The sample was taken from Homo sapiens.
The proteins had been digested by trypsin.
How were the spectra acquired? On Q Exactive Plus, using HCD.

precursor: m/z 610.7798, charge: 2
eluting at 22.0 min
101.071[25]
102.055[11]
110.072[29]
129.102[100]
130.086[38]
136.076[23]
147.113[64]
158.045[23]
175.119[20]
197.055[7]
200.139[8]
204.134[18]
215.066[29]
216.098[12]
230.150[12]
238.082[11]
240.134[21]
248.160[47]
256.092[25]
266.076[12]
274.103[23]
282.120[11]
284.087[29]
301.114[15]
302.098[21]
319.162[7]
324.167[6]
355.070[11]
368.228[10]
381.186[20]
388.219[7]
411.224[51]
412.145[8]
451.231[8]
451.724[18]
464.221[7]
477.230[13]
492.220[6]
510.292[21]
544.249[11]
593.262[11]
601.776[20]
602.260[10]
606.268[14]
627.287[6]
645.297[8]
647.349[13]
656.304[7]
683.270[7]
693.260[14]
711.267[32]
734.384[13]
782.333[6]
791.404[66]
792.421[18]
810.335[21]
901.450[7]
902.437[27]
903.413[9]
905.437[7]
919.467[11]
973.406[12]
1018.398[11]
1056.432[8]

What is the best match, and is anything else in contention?
[Formyl]-EGSQGSHVYTK
Assignment confidence: very likely

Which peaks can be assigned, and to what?
y1 = 147.113 | y2 = 248.160 | y3 = 411.224 | y4 = 510.292 | y5 = 647.349 | y6 = 734.384 | y7 = 791.404 | y8 = 919.467 | b1 = 158.045 | b2 = 215.066 | b3 = 302.098 | b7 = 711.267 | b8 = 810.335 | b9 = 973.406 | y1-H2O = 129.102 | y1-NH3 = 130.086 | y2-H2O = 230.150 | y8-H2O = 901.450 | y8-NH3 = 902.437 | y8-H2O++ = 451.231 | y8-NH3++ = 451.724 | b2-H2O = 197.055 | b3-H2O = 284.087 | b4-H2O = 412.145 | b7-H2O = 693.260 | b10-H2O = 1056.432 | a3 = 274.103 | a7 = 683.270 | parent-H2O++ = 601.776 | int SQ = 216.098 | int GSH = 282.120 | int SHV = 324.167 | int GSHV = 381.186 | imm Q = 101.071 | imm E = 102.055 | imm H = 110.072 | imm Y = 136.076

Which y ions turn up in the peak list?
y1, y2, y3, y4, y5, y6, y7 and y8.